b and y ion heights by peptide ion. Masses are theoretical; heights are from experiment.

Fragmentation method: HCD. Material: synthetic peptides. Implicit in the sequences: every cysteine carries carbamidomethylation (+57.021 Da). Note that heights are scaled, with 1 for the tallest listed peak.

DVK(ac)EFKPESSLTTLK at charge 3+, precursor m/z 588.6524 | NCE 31
(775.427; 1.00) = y13++
(975.536; 0.78) = y9
(385.208; 0.17) = b3
(690.374; 0.17) = y12++
(488.271; 0.14) = y9++
(552.319; 0.14) = y10++
(147.113; 0.13) = y1
(215.103; 0.13) = b2
(625.853; 0.11) = y11++
(749.440; 0.11) = y7
(462.292; 0.09) = y4
(260.197; 0.08) = y2
(514.251; 0.06) = b4
(809.422; 0.05) = b14++
(1103.631; 0.05) = y10
(1250.699; 0.05) = y11
(361.245; 0.03) = y3
(575.376; 0.03) = y5
(878.483; 0.03) = y8
(662.408; 0.02) = y6

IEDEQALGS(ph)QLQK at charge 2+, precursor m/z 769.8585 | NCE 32
(243.134; 1.00) = b2
(358.161; 0.81) = b3
(924.455; 0.52) = y8
(147.113; 0.46) = y1
(853.418; 0.34) = y7
(686.299; 0.33) = b6
(275.171; 0.27) = y2
(740.334; 0.23) = y6
(487.203; 0.22) = b4
(1296.583; 0.22) = y11
(388.255; 0.20) = y3
(516.314; 0.18) = y4
(615.262; 0.16) = b5
(683.312; 0.13) = y5
(799.383; 0.10) = b7

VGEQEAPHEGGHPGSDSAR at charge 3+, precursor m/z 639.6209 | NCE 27
(652.292; 1.00) = y13++
(687.811; 0.43) = y14++
(752.332; 0.39) = y15++
(689.321; 0.31) = y7
(345.164; 0.29) = y7++
(909.393; 0.24) = y18++
(614.771; 0.18) = b12++
(816.362; 0.18) = y16++
(603.766; 0.14) = y12++
(286.140; 0.10) = b3
(414.198; 0.10) = b4
(614.278; 0.10) = b6
(157.097; 0.08) = b2
(470.715; 0.08) = y10++
(543.241; 0.08) = b5
(333.188; 0.06) = y3
(535.247; 0.06) = y5
(592.269; 0.06) = y6
(880.883; 0.06) = y17++
(1228.534; 0.06) = b12
(940.423; 0.04) = y10
(977.432; 0.04) = b9
(792.837; 0.02) = b16++
(871.872; 0.02) = b18++
(1069.466; 0.02) = y11